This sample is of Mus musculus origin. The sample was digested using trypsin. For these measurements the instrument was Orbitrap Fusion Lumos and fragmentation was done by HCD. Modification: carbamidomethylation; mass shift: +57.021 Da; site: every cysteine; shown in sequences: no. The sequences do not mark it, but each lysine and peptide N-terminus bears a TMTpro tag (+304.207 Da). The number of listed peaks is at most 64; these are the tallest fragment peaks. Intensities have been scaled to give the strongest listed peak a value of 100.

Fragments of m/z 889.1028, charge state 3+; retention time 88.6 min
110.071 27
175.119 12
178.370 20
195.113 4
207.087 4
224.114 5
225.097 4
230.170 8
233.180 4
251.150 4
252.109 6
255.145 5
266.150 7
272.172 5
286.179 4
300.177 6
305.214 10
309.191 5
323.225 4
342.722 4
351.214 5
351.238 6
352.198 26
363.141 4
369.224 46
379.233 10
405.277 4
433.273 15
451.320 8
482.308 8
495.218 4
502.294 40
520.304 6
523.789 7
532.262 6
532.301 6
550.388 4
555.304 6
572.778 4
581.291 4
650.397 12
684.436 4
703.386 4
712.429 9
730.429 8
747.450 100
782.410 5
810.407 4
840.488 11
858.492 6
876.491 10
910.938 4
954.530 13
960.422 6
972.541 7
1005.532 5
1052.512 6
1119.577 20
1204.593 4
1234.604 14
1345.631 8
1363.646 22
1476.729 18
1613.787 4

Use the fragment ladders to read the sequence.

Precursor (3+) at m/z 889.1028: neutral mass 2664.287 Da.

The y series goes from the C-terminus, and its starting value is water plus a proton (19.018):
y1 175.119: +156.101 = R
y2 272.172: +97.053 = P
y3 369.224: +97.052 = P
y4 482.308: +113.084 = L/I
y6 650.397: +168.089 = a gap that could be A + P
y7 747.450: +97.053 = P
y8 876.491: +129.041 = E
y9 1005.532: +129.041 = E
y10 1119.577: +114.045 = N
y11 1234.604: +115.027 = D
y12 1363.646: +129.042 = E
y13 1476.729: +113.083 = L/I
y14 1613.787: +137.058 = H
Step from the final y ion to the whole peptide (MH+): 1051.51 = residues not identified by this step

b-ion series, N-terminus onward, starting at 1.007 (a proton):
b1 433.273: +432.266 = Q with the terminal +304.21
b ion 810.407: +377.134 = residues not identified by this step
b ion 1052.512: +242.105 = a gap that could be N + Q

Sequence with mass gaps: Q(377.134 Da)(242.105 Da)HLEDNEEP(168.089 Da)LPPR. L = Leu or Ile.

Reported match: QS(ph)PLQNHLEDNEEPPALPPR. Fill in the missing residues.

377.134: S(ph)PL, 377.135 by calculation
242.105: QN, 242.102 by calculation
168.089: PA, 168.090 by calculation
The whole peptide comes to 2664.287 Da, against 2664.287 measured.

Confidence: very high
Identified fragments: 747.45 y7 | 369.22 y3 | 502.29 b2-98 | 110.07 imm(H) | 352.20 y3-17 | 1363.65 y12 | 1119.58 y10 | 1476.73 y13 | 433.27 b1 | 1234.60 y11 | 954.53 b6-98 | 175.12 y1 | 650.40 y6 | 840.49 b5-98 | 379.23 internal PPAL | 305.21 intact tag | 876.49 y8 | 712.43 b4-98 | 730.43 y7-17 | 482.31 y4 | 1345.63 y12-18 | 266.15 internal PPA | 1052.51 b6 | 252.11 internal NH | 351.21 y3-18 | 255.15 y2-17 | 224.11 internal NH-28 | 272.17 y2 | 782.41 a4 | 1005.53 y9 | 703.39 internal PLQNHL | 405.28 a1 | 810.41 b4 | 251.15 internal HL | 910.94 b13-98^2 | 1613.79 y14 | 195.11 internal PP | 495.22 internal HLED